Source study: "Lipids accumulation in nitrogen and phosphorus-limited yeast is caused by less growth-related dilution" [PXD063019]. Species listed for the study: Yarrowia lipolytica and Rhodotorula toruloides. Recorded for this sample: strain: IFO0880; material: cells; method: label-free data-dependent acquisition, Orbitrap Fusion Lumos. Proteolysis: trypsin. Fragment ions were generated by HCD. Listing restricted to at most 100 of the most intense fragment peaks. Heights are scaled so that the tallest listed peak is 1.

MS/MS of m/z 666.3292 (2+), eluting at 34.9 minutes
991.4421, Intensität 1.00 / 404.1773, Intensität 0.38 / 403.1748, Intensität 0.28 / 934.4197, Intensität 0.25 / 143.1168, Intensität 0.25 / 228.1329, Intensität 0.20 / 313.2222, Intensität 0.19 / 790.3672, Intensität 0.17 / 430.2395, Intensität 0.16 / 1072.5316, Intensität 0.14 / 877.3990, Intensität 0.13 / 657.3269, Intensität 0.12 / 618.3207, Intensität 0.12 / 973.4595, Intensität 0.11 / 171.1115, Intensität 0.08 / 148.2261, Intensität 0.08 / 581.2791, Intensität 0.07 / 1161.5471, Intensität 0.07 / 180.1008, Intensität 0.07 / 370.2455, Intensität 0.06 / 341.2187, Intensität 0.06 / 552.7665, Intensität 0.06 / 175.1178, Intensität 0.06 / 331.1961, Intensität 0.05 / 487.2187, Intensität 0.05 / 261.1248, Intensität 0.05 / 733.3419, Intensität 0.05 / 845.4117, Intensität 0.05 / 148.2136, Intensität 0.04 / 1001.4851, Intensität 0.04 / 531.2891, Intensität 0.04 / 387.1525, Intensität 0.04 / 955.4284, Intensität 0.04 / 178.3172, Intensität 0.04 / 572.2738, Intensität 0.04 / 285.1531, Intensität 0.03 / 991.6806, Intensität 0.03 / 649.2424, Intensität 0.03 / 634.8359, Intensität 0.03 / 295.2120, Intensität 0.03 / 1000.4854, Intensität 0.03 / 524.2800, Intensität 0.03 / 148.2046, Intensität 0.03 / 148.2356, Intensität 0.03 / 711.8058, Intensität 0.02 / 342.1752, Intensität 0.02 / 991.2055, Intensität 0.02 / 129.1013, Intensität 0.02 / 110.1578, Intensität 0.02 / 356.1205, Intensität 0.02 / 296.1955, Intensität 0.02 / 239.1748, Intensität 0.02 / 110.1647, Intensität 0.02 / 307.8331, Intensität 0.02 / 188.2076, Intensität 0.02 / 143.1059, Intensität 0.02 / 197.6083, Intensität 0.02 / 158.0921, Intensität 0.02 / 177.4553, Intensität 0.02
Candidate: GLGIGGSGDSTPASR 0.99
Mods: none | Elemental formula: C53H90N18O22 | Monoisotopic mass: 1330.6477 Da | Matched intensity: 62% | Bond coverage: 11 of 14 | Measured neutral mass: 1330.644 Da
Fragment assignments:
143.12 → a2
158.09 → y1-NH3
171.11 → b2
175.12 → y1
228.13 → b3
285.15 → int(GIGG)
313.22 → a4
341.22 → b4
430.24 → y4
487.22 → y11-H2O^2
524.28 → b7-H2O
531.29 → y5
552.77 → y12^2
572.27 → y13-H2O^2
581.28 → y13^2
618.32 → y6
657.33 → prec-H2O^2
733.34 → y7
790.37 → y8
877.40 → y9
934.42 → y10
991.44 → y11
1161.55 → y13